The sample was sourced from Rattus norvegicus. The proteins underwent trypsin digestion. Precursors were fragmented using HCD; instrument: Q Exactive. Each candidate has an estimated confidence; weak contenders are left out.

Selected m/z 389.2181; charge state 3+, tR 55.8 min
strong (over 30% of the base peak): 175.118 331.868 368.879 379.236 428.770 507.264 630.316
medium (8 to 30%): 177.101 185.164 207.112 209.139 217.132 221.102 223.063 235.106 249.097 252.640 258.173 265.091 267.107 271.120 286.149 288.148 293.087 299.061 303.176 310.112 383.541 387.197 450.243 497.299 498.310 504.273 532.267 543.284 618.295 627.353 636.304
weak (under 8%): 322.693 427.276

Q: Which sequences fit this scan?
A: [Carbamyl]-EHVIEALRR (90%)

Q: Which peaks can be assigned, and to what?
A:
m/z 175.118: y1
m/z 258.173: y4++
m/z 310.112: b2
m/z 322.693: y5++
m/z 331.868: y8+++
m/z 379.236: y6++
m/z 383.541: precursor-NH3+++
m/z 427.276: y3-NH3
m/z 428.770: y7++
m/z 497.299: y8++
m/z 498.310: y4-NH3
m/z 627.353: y5-NH3